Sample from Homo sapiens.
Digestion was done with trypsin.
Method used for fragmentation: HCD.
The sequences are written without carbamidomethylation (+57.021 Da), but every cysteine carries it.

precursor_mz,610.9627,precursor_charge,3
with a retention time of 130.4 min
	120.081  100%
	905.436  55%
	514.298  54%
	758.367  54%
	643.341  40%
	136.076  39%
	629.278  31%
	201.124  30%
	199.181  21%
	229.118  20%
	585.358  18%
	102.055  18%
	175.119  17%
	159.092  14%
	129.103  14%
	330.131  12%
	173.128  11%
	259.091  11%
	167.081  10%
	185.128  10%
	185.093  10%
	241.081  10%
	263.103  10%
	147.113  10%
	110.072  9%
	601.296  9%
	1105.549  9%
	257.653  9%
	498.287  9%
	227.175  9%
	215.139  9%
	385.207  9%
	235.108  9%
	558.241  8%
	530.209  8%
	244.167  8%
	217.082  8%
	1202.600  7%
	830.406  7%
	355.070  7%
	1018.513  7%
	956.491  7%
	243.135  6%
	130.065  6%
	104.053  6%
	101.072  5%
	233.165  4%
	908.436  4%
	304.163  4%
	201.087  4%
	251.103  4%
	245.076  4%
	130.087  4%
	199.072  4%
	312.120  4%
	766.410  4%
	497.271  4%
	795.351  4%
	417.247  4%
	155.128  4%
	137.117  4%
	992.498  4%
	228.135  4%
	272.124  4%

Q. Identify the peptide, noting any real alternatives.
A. VEEEAAPSIFDEPLER
Confidence in the match: 0.99

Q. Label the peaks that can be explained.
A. y1 (175.119) | y2 (304.163) | y3 (417.247) | y4 (514.298) | y4^2 (257.653) | y5 (643.341) | y6 (758.367) | y7 (905.436) | y8 (1018.513) | y9 (1105.549) | y10 (1202.600) | b2 (229.118) | b5 (558.241) | b6 (629.278) | y4-17 (497.271) | b8-18 (795.351) | b9-18 (908.436) | a2 (201.124) | internal PS-18 (167.081) | internal PS (185.093) | internal EA (201.087) | internal LE-28 (215.139) | internal DE-28 (217.082) | internal FD-28 (235.108) | internal EE-18 (241.081) | internal LE (243.135) | internal DE (245.076) | internal EE (259.091) | internal FD (263.103) | internal EAA (272.124) | internal EEA-18 (312.120) | internal EEA (330.131) | imm(E) (102.055) | imm(F) (120.081)